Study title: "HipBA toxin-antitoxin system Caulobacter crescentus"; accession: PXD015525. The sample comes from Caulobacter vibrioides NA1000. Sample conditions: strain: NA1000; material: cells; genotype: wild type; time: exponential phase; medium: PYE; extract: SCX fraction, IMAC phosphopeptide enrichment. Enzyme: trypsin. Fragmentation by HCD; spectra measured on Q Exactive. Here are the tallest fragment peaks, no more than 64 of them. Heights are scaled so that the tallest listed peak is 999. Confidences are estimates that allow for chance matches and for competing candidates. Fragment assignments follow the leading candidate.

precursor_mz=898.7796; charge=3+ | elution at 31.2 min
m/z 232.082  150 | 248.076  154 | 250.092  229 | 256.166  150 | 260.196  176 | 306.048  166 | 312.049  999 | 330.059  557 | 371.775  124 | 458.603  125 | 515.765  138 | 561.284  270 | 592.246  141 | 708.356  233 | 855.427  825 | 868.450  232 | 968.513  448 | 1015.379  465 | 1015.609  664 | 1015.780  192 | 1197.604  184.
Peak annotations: y2 260.196 | y5 561.284 | y6 708.356 | y7 855.427 | y8 968.513 | y10 1197.604 | b3 256.166 | b9 868.450
Peptide matches:
1. AALAGLDQQSGQELDTQIFFGEDLK | 0.90
Modified residues: none; Elemental formula: C118H184N30O42; Precursor mass error: -0.5 ppm; Species: Caulobacter vibrioides